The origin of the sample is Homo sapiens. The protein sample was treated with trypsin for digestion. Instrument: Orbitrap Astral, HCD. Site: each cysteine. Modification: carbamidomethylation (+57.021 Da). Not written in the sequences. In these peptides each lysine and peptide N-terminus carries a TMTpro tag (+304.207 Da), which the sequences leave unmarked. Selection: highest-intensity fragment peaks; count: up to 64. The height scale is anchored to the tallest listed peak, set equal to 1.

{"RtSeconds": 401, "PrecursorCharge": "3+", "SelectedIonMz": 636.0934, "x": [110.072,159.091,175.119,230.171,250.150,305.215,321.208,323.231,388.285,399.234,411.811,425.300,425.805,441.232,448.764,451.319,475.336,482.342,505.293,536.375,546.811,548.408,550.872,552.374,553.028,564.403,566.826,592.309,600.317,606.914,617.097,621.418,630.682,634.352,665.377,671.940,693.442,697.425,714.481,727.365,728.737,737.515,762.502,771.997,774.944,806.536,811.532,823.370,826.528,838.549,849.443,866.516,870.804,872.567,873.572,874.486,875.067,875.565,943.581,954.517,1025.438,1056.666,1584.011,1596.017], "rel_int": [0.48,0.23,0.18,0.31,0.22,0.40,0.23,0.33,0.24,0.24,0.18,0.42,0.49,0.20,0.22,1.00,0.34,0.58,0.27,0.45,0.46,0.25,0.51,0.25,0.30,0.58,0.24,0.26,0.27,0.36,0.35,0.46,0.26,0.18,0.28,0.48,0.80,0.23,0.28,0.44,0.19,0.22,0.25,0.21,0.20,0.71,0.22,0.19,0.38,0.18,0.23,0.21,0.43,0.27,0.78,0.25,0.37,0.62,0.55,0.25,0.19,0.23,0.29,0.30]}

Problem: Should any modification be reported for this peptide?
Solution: No, none.

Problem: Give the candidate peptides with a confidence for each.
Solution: KLIHLEIK, probability 0.99

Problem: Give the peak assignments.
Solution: immonium H = 110.072, whole tag = 305.215, b2²⁺ = 425.805, y1 = 451.319, b3²⁺ = 482.342, b4²⁺ = 550.872, y2 = 564.403, b6²⁺ = 671.940, y3 = 693.442, b1 = 737.515, y4 = 806.536, y5 = 943.581, y6 = 1056.666

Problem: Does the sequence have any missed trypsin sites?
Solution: 1 missed: after K1.

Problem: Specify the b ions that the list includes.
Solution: b1, b2, b3, b4 and b6.

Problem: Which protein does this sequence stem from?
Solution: Dual specificity mitogen-activated protein kinase kinase 1 (MAP2K1, Q02750), residues 97 to 104; it is shared, with other genes numbering 1.